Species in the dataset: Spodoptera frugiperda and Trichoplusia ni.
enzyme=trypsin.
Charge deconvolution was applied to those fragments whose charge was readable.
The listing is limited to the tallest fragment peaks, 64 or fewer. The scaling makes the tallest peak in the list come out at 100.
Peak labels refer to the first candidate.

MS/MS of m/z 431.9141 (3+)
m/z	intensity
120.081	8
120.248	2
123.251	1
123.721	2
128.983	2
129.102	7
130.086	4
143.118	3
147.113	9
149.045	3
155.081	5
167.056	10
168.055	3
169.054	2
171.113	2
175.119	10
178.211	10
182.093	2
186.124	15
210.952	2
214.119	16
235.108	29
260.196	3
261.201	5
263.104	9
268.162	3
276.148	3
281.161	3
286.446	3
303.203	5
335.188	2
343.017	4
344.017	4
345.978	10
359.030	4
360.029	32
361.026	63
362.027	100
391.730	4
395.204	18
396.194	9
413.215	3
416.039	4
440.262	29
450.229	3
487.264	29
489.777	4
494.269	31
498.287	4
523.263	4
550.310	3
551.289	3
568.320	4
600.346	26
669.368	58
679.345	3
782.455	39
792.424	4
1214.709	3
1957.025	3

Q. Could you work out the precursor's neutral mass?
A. That works out to 1292.720 Da: (m/z − 1.00728) × 3.

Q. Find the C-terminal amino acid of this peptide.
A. K, lysine.

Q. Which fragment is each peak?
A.
| m/z | ion |
|---|---|
| 147.113 | y(1) +K |
| 303.203 | y(3) +GV |
| 440.262 | y(4) +H |
| 568.320 | y(5) +Q |
| 669.368 | y(6) +T |
| 335.188 | y(6)++ |
| 782.455 | y(7) +L |
| 391.730 | y(7)++ |
| 498.287 | y(9)++ +NV |
| 413.215 | b(4) |
| 129.102 | y(1)-H2O |
| 130.086 | y(1)-NH3 |
| 551.289 | y(5)-NH3 |
| 276.148 | y(5)-NH3++ |
| 489.777 | y(9)-NH3++ |
| 182.093 | b(2)-H2O |
| 281.161 | b(3)-H2O |
| 395.204 | b(4)-H2O |
| 494.269 | b(5)-H2O |
| 487.264 | b(9)-H2O++ |

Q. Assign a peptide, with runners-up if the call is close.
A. QAVNVLTQHGVK (confidence 99%)

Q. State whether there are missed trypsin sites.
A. Missed sites: 0.